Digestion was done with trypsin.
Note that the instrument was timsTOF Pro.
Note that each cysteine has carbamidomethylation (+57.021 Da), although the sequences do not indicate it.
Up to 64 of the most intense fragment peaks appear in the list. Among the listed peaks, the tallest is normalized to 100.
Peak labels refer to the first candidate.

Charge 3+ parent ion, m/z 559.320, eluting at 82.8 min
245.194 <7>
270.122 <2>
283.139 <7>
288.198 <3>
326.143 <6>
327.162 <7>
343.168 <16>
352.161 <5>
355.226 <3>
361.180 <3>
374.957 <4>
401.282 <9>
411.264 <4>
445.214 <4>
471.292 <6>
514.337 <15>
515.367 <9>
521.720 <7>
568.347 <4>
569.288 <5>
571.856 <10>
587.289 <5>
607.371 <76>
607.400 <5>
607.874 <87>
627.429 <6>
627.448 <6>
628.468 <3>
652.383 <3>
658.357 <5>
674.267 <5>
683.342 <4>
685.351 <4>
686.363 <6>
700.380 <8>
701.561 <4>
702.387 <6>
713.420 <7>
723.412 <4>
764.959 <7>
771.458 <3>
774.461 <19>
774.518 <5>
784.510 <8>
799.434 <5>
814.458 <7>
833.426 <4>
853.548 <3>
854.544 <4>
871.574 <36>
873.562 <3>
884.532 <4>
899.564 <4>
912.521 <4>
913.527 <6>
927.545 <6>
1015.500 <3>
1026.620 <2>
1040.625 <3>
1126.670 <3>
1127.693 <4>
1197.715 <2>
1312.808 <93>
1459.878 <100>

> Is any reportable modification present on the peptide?
No, none.

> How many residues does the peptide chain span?
Peptide length = 14 residues.

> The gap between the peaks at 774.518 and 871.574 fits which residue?
The step is 97.056; proline (P) has residue mass 97.053 and matches it.

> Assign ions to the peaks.
288.20,y2+
401.28,y3+
627.45,y5+
774.52,y6+
871.57,y7+
514.34,y8++
571.86,y9++
607.37,y10++
1312.81,y11+
1459.88,y12+
854.54,y7-NH3+
764.96,y13-H2O++
445.21,b4-H2O+
686.36,b12-NH3++
343.17,int ADR
471.29,int PFLL
607.87,y10++ isotope

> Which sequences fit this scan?
ESFVADRPFLLLIR
Posterior probability: 99%

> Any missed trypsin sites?
No, none.